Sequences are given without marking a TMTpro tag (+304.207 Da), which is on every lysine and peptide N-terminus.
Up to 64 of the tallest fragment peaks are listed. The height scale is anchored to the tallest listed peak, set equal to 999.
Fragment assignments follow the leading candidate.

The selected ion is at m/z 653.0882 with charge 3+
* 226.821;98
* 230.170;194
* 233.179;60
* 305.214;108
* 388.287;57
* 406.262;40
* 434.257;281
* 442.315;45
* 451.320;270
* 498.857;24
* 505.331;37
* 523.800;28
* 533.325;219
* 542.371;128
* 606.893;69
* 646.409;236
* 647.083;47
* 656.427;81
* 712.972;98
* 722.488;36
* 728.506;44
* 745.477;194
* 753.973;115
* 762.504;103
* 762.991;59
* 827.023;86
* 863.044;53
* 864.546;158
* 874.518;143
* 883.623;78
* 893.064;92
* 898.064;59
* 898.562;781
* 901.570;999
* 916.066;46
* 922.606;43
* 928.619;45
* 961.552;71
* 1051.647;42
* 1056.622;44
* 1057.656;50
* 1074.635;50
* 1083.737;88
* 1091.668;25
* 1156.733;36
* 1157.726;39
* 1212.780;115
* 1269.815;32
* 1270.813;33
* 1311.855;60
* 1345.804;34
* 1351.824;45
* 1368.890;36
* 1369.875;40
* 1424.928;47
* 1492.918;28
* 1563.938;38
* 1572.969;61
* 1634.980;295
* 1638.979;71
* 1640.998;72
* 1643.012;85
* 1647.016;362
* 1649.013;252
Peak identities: 451.320 = y1, 883.623 = y2, 442.315 = y2²⁺, 498.857 = y3²⁺, 1083.737 = y4, 542.371 = y4²⁺, 1212.780 = y5, 606.893 = y5²⁺, 1311.855 = y6, 656.427 = y6²⁺, 1424.928 = y7, 712.972 = y7²⁺, 762.504 = y8²⁺, 434.257 = b1, 533.325 = b2, 646.409 = b3, 745.477 = b4, 874.518 = b5, 961.552 = b6, 1074.635 = b7, 753.973 = b8²⁺, 1056.622 = b7-H2O, 406.262 = a1, 505.331 = a2, 647.083 = precursor-H2O³⁺, 305.214 = tag ion
Ranking:
1. EVLVESLKK (0.99)
Modifications: only the fixed ones
Elemental formula: C71[13C]21H160N14[15N]6O24
Theoretical neutral mass: 1956.2441 Da
Error: -0.7 ppm
Intensity explained: 38%
Backbone bonds with an ion: 8 of 8
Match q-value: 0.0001
Neutral mass: 1956.243 Da
Stretches of unproven order: none

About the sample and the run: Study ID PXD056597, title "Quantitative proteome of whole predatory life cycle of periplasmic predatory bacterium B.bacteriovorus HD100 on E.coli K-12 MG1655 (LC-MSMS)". Taxon: Bdellovibrio bacteriovorus HD100. Experimental condition: strain: HD100 and K-12 MG1655; material: cell pellet; genotype: wild type; medium: Ca/HEPES buffer. Protease for the digest: trypsin. The instrument was Orbitrap Fusion Lumos.